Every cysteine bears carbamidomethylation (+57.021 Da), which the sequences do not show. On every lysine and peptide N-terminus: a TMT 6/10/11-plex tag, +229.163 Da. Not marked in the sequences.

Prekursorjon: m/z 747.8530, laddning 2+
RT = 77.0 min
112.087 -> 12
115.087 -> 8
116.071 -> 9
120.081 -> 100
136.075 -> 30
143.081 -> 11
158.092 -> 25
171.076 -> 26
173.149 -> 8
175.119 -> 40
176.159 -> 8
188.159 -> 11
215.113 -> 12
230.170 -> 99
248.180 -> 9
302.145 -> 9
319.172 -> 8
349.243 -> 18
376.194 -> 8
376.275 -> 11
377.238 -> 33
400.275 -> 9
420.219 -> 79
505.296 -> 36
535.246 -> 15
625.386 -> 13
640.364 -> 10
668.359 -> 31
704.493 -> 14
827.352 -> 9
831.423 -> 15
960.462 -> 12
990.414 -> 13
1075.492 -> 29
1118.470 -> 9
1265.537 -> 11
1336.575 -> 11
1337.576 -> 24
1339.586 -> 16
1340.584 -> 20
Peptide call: FQYYEDTSGR
Match confidence: 99%
Mods: only the fixed ones | Monoisotopic mass: 1493.6990 Da | Matched intensity: 74% | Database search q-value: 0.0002 | Observed mass: 1493.691 Da
Peaks accounted for:
- y1, 175.12
- y3, 319.17
- y4, 420.22
- y5, 535.25
- y7, 827.35
- y8, 990.41
- y9, 1118.47
- b1, 377.24
- b2, 505.30
- b3, 668.36
- b4, 831.42
- b5, 960.46
- b6, 1075.49
- y1-NH3, 158.09
- y2-NH3, 215.11
- y3-NH3, 302.15
- a1, 349.24
- a3, 640.36
- R-NH3 immonium, 112.09
- F immonium, 120.08
- Y immonium, 136.08
- whole tag, 230.17

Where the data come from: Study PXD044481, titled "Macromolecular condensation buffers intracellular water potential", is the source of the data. Species: Mus musculus. The sample: material: primary lung fibroblasts; tmt channels: control, hypoosmotic, hyperosmotic, low temperature, high temperature (duplicates) mixed in one run. The digesting enzyme was trypsin. The peptide ions were fragmented by HCD; the mass spectrometer was Q Exactive.